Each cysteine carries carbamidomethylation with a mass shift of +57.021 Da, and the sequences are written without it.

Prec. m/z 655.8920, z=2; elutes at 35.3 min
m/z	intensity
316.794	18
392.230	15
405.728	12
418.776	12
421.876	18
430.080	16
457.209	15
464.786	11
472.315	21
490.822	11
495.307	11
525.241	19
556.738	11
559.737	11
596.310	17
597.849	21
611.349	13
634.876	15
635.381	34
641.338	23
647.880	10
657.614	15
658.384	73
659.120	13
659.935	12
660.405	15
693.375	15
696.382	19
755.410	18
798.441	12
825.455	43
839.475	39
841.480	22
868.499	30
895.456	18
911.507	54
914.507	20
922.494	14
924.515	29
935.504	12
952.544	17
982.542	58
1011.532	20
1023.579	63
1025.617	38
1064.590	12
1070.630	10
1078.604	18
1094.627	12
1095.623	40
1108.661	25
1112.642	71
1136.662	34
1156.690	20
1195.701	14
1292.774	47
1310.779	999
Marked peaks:
- 1310.779: precursor
- 658.384: y6
- 1112.642: y10
- 1023.579: b10
- 982.542: y9-NH3
- 911.507: y8-NH3
- 1095.623: y10-NH3
- 839.475: b8
- 1136.662: b11
- 635.381: b6-H2O
- 1108.661: a11
- 597.849: y11-NH3²⁺
- 472.315: y4
- 952.544: b9
- 457.209: internal NRGE
- 1094.627: y10-H2O
- 935.504: b9-NH3
Candidates, best first:
#1 VVIANRGEIALR (0.99)
Modifications: none; Molecular formula: C57H103N19O16; Theoretical neutral mass: 1309.7830 Da; Precursor error: -10.3 ppm; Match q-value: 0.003; Precursor neutral mass: 1309.769 Da; Order not fixed by the main ion series: I3-R6, G7-E8

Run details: Proteins were subjected to digestion with trypsin. The spectra were recorded on timsTOF Pro.